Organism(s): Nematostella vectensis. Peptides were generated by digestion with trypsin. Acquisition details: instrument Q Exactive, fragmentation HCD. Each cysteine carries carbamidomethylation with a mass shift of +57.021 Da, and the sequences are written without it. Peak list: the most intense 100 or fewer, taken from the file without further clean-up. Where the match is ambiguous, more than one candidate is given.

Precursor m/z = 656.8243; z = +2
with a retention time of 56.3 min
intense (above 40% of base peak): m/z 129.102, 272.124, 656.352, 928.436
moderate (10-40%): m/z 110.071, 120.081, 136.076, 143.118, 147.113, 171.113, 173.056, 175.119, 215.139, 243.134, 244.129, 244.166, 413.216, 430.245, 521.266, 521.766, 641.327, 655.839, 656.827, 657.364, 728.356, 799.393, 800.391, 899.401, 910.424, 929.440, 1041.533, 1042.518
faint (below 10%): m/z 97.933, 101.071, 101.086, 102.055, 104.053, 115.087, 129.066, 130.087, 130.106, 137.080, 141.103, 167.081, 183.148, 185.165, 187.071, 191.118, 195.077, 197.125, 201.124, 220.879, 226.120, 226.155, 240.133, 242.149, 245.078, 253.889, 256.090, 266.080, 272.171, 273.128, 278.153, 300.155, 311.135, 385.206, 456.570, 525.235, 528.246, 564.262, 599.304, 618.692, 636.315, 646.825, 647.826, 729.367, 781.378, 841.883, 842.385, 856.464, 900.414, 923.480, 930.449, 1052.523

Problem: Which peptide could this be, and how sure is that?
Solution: DGVIEASIDHEK
Probability: 0.99

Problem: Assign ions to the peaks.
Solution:
immonium E: 102.055
immonium H: 110.071
y1-H2O: 129.102
y1-NH3: 130.087
y1-H2O isotope: 130.106
y1: 147.113
b2: 173.056
SI internal: 201.124
IE-CO internal: 215.139
IE internal: 243.134
a3: 244.129
b3: 272.124
b3 isotope: 273.128
b4: 385.206
y3: 413.216
y9 2+: 521.266
y9 2+ isotope: 521.766
y4: 528.246
y11 2+: 599.304
y5: 641.327
p-H2O 2+: 647.826
p 2+: 656.827
y6: 728.356
y7-H2O: 781.378
y7: 799.393
y7 isotope: 800.391
y8-H2O: 910.424
y8: 928.436
y8 isotope: 929.440
y8 2nd isotope: 930.449
y9: 1041.533

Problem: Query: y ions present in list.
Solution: y1, y3, y4, y5, y6, y7, y8, y9 and y11.

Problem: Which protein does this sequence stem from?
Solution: 26S proteasome regulatory subunit RPN3 (NEMVEDRAFT_v1g233482, A7SQQ7), residues 406 to 417.